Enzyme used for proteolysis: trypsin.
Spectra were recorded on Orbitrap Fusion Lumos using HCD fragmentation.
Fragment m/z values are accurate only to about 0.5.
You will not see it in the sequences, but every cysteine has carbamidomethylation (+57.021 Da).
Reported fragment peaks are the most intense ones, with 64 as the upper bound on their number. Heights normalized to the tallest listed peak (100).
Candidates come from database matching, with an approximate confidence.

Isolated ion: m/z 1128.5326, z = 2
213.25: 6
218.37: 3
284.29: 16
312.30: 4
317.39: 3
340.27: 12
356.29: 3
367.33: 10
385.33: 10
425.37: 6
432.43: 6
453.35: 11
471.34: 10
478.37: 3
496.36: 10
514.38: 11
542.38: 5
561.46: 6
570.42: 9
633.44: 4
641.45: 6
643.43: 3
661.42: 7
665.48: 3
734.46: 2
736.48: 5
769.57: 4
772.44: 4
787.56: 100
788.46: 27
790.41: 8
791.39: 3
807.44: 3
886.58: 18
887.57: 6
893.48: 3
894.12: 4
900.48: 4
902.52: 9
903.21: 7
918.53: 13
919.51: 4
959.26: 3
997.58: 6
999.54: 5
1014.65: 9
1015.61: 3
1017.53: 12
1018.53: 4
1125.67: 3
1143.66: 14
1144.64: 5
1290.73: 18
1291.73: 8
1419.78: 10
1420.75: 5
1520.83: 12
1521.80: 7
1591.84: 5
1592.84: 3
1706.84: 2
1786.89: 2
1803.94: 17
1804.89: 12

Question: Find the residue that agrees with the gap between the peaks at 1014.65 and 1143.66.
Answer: Difference 129.01, in line with glutamate (E) (residue mass 129.04).

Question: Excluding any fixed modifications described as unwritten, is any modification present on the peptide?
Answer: Yes. Modification list: cyclisation to pyroglutamate on the N-terminus.

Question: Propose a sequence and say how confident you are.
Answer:
#1 [Gln->pyro-Glu]-QEVLPDATEFEQVPEEDVAK, probability 99%

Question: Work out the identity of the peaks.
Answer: a2 (213.25), y2 (218.37), a3 (312.30), y3 (317.39), b3 (340.27), a4 (425.37), y4 (432.43), b4 (453.35), y5 (561.46), b6 (665.48), b7 (736.48), y7-H2O (769.57), y7 (787.56), y7 isotope (788.46), y8 (886.58), y8 isotope (887.57), y16-H2O^2 (893.48), y16^2 (902.52), y17^2 (959.26), y9-NH3 (997.58), y9 (1014.65), y9 isotope (1015.61), y10-H2O (1125.67), y10 (1143.66), y10 isotope (1144.64), y11 (1290.73), y11 isotope (1291.73), y12 (1419.78), y12 isotope (1420.75), y13 (1520.83), y13 isotope (1521.80), y14 (1591.84), y14 isotope (1592.84), y15 (1706.84), y16-NH3 (1786.89), y16 (1803.94), y16 isotope (1804.89)

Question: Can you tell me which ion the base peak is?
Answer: The peak at m/z 787.56 belongs to y7, i.e. the last 7 residues (PEEDVAK), charge 1+.

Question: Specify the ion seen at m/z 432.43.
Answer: The signal at m/z 432.43 corresponds to y4, namely the last 4 residues (DVAK), charge 1+.

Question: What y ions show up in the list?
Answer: y2, y3, y4, y5, y7, y8, y9, y10, y11, y12, y13, y14, y15, y16 and y17.